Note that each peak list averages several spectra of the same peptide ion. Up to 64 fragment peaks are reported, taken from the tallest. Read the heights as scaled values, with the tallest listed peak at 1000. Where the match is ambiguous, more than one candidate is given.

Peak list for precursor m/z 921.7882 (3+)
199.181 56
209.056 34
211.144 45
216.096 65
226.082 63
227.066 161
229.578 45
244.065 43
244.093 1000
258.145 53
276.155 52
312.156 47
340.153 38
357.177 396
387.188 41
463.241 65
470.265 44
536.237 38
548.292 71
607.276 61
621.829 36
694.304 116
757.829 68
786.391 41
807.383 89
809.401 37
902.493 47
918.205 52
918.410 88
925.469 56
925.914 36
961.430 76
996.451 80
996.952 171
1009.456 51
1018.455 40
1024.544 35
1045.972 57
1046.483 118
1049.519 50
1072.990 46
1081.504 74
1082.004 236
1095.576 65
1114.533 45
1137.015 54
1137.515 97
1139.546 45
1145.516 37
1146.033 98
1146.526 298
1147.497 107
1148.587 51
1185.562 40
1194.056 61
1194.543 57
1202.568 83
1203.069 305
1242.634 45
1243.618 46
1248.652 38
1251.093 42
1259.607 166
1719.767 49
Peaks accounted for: 216.096 [a2+]; 226.082 [b2-H2O+]; 227.066 [b2-NH3+]; 244.093 [b2+]; 258.145 [y2-H2O+]; 276.155 [y2+]; 340.153 [b3-NH3+]; 357.177 [b3+]; 387.188 [y3-H2O+]; 470.265 [b4+]; 536.237 [y4+]; 607.276 [y5+]; 694.304 [y6+]; 1049.519 [y9+]; 1148.587 [y10+]
Candidate peptides:
1) DQIIEAVAAMS[+42.0106]VMDVVELISAMEEK, probability 0.90
Backbone bonds with an ion: 9 of 24 | Source protein: Large ribosomal subunit protein bL12 (rplL, P0A7K2) | Organism: Escherichia coli

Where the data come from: Sample species: Escherichia coli. Fragmentation used: HCD.